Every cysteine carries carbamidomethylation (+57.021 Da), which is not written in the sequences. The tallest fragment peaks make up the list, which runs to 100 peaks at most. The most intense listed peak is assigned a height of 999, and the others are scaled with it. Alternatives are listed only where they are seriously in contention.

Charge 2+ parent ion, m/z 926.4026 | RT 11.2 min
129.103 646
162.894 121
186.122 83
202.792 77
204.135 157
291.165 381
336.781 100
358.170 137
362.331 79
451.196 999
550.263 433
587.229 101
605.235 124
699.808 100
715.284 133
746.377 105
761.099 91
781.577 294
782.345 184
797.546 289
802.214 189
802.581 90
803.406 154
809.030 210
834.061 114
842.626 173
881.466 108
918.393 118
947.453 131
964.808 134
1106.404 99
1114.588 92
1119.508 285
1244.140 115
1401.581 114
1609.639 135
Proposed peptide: GGKDSCQGDSGGPVVCSGK (0.99)
Elemental formula: C71H118N24O30S2
Monoisotopic mass: 1850.7887 Da
Error: +1.0 ppm
Intensity explained: 61%
Bond coverage: 11 of 18
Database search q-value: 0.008
Protein: Serine protease 1 (PRSS1, P00760)
Peptide ends: one end was not made by the enzyme
Peak labels: 204.135 y2; 291.165 y3; 451.196 y4; 550.263 y5; 746.377 y7; 803.406 y8; 947.453 y10; 1119.508 y12; 1609.639 y16; 358.170 b4; 605.235 b6; 1106.404 b12; 1401.581 b15; 129.103 y1-H2O; 186.122 y2-H2O; 587.229 b6-H2O; 715.284 b7-H2O

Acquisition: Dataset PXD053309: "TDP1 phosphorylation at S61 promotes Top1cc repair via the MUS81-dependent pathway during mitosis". Derived from Homo sapiens. For digestion, trypsin was used. Data were collected with HCD fragmentation on Q Exactive.